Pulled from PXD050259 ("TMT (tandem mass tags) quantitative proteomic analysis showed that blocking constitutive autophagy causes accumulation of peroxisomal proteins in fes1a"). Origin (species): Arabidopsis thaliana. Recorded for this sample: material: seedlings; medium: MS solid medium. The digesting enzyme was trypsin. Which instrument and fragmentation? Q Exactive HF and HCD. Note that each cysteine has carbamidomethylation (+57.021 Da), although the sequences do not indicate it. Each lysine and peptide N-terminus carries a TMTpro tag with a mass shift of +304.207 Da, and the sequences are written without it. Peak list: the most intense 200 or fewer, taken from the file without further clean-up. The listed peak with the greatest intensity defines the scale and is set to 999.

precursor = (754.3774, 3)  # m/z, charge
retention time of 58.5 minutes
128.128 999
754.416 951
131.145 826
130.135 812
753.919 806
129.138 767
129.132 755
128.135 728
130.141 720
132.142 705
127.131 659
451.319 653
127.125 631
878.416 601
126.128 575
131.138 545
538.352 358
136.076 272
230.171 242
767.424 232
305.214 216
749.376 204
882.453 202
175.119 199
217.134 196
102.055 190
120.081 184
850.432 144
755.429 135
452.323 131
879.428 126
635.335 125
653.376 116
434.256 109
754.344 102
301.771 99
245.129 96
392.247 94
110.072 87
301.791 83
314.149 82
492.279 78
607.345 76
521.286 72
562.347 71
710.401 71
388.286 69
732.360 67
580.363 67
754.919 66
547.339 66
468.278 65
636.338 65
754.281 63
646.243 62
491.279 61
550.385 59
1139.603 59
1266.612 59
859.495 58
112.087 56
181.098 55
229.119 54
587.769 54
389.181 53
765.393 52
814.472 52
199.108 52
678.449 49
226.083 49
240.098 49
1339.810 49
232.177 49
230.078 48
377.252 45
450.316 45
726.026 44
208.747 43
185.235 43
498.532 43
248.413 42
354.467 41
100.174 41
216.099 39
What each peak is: y_1 at 451.319; y_2 at 538.352; y_3 at 653.376; y_4 at 710.401; y_5 at 767.424; y_6 at 882.453; y_9 at 1139.603; b_1 at 392.247; b_2 at 521.286; b_3 at 635.335; b_4 at 749.376; b_5 at 878.416; a_3 at 607.345; internal-PF-CO at 217.134; internal-LD at 229.119; internal-DGG at 230.078; internal-PF at 245.129; internal-PFSG at 389.181; imm. E at 102.055; imm. F at 120.081; intact tag at 305.214; reporter at 126.128; reporter at 127.125; reporter at 127.131; reporter at 128.128; reporter at 128.135; reporter at 129.132; reporter at 129.138; reporter at 130.135; reporter at 130.141; reporter at 131.138; reporter at 131.145; reporter at 132.142; y_1 13C at 452.323; b_3 13C at 636.338; b_5 13C at 879.428
Leading candidate: SENNEPFSGLDGGDSK
Probability correct: 0.99
Mods: only the fixed ones; Formula: C83[13C]14H151N21[15N]4O36; Monoisotopic mass: 2260.1105 Da; Error: -0.0 ppm; Matched intensity: 71%; Cleavages seen: 12 of 15; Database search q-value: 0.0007; Measured neutral mass: 2260.110 Da; Residues whose order the peaks leave open: P6-F7, S8-L10